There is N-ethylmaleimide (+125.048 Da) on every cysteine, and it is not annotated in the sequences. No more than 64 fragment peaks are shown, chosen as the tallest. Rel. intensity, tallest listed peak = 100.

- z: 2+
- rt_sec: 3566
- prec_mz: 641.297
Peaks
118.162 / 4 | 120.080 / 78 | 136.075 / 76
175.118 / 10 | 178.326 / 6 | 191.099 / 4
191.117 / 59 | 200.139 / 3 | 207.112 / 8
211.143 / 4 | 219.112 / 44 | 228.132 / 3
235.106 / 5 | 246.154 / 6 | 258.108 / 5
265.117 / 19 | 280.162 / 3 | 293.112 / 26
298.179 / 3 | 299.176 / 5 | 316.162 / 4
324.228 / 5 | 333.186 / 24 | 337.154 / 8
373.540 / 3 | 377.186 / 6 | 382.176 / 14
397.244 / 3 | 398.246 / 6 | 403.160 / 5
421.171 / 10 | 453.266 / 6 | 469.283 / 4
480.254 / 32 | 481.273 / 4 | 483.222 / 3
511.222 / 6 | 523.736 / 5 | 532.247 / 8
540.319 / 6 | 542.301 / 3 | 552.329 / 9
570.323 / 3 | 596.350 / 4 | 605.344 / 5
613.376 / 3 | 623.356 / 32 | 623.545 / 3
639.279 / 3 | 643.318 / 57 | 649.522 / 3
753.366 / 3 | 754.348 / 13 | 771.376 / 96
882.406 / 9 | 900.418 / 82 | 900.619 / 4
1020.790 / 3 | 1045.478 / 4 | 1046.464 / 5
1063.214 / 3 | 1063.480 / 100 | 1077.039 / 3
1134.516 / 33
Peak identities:
ion	m/z
y1 +R	175.118
y2 +A	246.154
y3 +S	333.186
y4 +F	480.254
y5 +Y	643.318
y6 +Q	771.376
y7 +E	900.418
y8 +Y	1063.480
y8^2	532.247
y9 +A	1134.516
b2 +FA	219.112
b3 +Y	382.176
b4 +E	511.222
b5 +Q	639.279
y3-NH3	316.162
y6-H2O	753.366
y6-NH3	754.348
y6-H2O^2	377.186
y7-H2O	882.406
y8-H2O	1045.478
y8-NH3	1046.464
y8-NH3^2	523.736
a2	191.117
a4	483.222
int. AY-CO	207.112
int. AY	235.106
int. EQ	258.108
int. YE-CO	265.117
int. YE	293.112
int. YEQ-H2O	403.160
int. YEQ	421.171
imm(F)	120.080
imm(Y)	136.075
Rank 1: FAYEQYFSAR
Posterior probability: 99%
Alternative assignments: none
Molecular formula: C61H80N14O17
Stretches of unproven order: none

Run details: Species listed for the study: Yarrowia lipolytica and Rhodotorula toruloides. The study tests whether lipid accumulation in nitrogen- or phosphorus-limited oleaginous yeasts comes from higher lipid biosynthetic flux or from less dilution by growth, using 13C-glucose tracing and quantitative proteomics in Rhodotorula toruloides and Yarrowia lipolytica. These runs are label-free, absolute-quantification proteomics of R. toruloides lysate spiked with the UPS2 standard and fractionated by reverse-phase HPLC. Conditions of this sample: strain: IFO0880; material: cells; method: label-free data-dependent acquisition, Orbitrap Fusion Lumos. Protein cleavage by trypsin. The peptide ions were fragmented by HCD.